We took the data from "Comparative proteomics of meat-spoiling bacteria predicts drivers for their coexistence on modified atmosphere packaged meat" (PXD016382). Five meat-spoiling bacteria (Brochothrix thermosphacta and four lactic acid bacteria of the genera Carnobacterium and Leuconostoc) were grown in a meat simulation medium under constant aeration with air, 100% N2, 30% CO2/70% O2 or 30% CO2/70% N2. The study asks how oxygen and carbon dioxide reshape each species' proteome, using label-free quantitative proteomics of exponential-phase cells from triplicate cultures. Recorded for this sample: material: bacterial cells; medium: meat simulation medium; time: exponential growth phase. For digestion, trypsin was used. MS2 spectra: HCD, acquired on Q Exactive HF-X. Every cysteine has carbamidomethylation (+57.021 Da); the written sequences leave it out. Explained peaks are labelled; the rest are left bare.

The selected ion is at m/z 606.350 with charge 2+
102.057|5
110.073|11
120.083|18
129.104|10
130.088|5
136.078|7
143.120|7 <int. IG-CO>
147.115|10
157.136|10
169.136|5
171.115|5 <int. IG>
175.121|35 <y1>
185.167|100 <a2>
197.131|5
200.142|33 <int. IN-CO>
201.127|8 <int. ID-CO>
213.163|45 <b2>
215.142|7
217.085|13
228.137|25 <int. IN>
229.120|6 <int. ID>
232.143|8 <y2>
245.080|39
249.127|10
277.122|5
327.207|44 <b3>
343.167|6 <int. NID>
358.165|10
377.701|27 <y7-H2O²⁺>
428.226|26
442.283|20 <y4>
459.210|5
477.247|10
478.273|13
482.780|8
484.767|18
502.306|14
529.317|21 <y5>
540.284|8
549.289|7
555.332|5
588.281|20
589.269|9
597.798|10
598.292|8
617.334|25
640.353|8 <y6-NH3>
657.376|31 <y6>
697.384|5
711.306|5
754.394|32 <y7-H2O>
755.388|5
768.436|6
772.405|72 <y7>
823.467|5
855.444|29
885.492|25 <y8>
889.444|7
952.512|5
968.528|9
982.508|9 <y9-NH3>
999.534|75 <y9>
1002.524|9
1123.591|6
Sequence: VINIDQSPIGR
P(correct): 99%
Other candidates: n/a
Mods: none; Formula: C52H90N16O17; Theoretical neutral mass: 1210.6670 Da; Intensity explained: 59%; Bonds covered: 8 of 10; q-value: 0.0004; Protein match: UvrABC system protein A (uvrA, A0AAW9JU16); Species: Carnobacterium maltaromaticum; Neutral mass: 1210.685 Da; Order not fixed by the main ion series: V1-I2, P8-I9